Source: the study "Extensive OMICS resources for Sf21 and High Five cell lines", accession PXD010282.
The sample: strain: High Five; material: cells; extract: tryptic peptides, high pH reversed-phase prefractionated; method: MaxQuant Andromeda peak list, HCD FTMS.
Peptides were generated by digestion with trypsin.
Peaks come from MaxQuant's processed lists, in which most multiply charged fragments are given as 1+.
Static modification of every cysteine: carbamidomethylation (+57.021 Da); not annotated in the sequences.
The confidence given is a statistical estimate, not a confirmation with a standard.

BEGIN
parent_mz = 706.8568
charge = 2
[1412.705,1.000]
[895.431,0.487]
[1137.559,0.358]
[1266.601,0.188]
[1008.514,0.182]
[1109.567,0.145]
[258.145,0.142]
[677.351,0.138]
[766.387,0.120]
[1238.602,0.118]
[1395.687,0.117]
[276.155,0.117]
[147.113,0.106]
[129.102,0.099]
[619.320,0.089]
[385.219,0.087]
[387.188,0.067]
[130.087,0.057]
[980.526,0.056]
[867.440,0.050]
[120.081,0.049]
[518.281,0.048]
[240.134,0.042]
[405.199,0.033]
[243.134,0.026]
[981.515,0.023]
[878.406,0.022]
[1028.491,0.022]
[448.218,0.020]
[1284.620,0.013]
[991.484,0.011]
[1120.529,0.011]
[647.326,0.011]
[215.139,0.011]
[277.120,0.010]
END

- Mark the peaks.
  {"147.113": "y1", "276.155": "y2", "405.199": "y3", "518.281": "y4", "647.326": "y5", "1028.491": "y8", "385.219": "b3", "619.320": "b5", "766.387": "b6", "895.431": "b7", "448.218": "b7++", "1008.514": "b8", "1137.559": "b9", "1266.601": "b10", "129.102": "y1-H2O", "130.087": "y1-NH3", "258.145": "y2-H2O", "387.188": "y3-H2O", "1238.602": "y10-H2O", "878.406": "b7-NH3", "991.484": "b8-NH3", "1120.529": "b9-NH3", "867.440": "a7", "980.526": "a8", "1109.567": "a9", "1412.705": "precursor", "215.139": "int. EL-CO", "243.134": "int. EL", "277.120": "int. FE", "120.081": "imm F"}

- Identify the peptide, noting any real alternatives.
  RLDSFFELEEK, 0.99

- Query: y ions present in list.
  y1, y2, y3, y4, y5 and y8.